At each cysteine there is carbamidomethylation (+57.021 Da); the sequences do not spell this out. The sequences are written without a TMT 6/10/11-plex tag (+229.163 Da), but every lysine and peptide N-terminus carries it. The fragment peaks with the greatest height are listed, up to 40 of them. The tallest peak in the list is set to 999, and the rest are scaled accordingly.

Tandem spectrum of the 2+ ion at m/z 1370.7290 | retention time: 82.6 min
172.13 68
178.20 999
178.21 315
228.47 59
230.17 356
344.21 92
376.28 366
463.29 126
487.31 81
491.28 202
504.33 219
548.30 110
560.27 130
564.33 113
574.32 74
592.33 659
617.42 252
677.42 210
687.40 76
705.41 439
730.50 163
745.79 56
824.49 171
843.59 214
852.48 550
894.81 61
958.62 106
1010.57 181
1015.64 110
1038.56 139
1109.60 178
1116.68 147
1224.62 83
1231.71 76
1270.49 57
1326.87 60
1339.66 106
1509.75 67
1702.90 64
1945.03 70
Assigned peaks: 376.28 -> y(1) +K, 504.33 -> y(2) +Q, 617.42 -> y(3) +L, 730.50 -> y(4) +L, 843.59 -> y(5) +L, 958.62 -> y(6) +D, 1015.64 -> y(7) +G, 1116.68 -> y(8) +T, 1231.71 -> y(9) +D, 1702.90 -> y(14), 344.21 -> b(2) +GG, 491.28 -> b(3) +F, 592.33 -> b(4) +T, 705.41 -> b(5) +I, 852.48 -> b(6) +F, 1038.56 -> b(7) +W, 1109.60 -> b(8) +A, 1224.62 -> b(9) +D, 1339.66 -> b(10) +D, 1509.75 -> b(12) +GL, 487.31 -> y(2)-NH3, 574.32 -> b(4)-H2O, 687.40 -> b(5)-H2O, 463.29 -> a(3), 564.33 -> a(4), 677.42 -> a(5), 824.49 -> a(6), 1010.57 -> a(7), 230.17 -> tag ion
Proposed peptide: GGFTIFWADDGLDTGDLLLQK
Posterior probability: 0.99
Calculated mass: 2739.4525 Da; Precursor mass error: -3.3 ppm; Bonds covered: 18 of 20; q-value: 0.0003; Organism: Mus musculus

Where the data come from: The analysed material came from Mus musculus. Sample details: run type: fraction series; material: liver; genotype: Hlcs floxed; time: 24 h fasted; tmt mix: eGFP-injected control and iCre-injected Hlcs liver knockout; fraction: 10. Protein cleavage by trypsin. MS2 spectra: HCD, acquired on Orbitrap Fusion Lumos.